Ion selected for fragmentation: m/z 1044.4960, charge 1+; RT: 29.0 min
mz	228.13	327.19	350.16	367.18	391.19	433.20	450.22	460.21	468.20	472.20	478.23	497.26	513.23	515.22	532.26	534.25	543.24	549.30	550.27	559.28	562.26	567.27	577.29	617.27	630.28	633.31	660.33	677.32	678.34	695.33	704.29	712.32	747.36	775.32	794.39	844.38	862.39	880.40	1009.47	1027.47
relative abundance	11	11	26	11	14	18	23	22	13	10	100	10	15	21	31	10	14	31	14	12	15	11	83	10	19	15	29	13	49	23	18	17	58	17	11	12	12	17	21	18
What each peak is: 468.20: y4 | 567.27: y5 | 695.33: y6 | 794.39: y7 | 350.16: b3 | 478.23: b4 | 577.29: b5 | 678.34: b6 | 677.32: y6-H2O | 460.21: b4-H2O | 559.28: b5-H2O | 660.33: b6-H2O | 747.36: b7-H2O | 862.39: b8-NH3 | 549.30: a5 | 1027.47: prec-NH3 | 228.13: int(VQ) | 391.19: int(YVQ)
Assignment: SYVQVTSNF [confident, 99%]
Matched intensity: 60% | Bonds covered: 5 of 8 | Protein: AF4/FMR2 family member 4 (AFF4, Q9UHB7) | Protein positions: 1095-1103 | Neutral mass: 1043.489 Da | Stretches of unproven order: S1-Y2, S7-F9

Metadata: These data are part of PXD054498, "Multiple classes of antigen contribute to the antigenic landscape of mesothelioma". Species sampled: Homo sapiens. Protease digestion: not performed. The instrument in this experiment was Bruker Daltonics timsTOF series.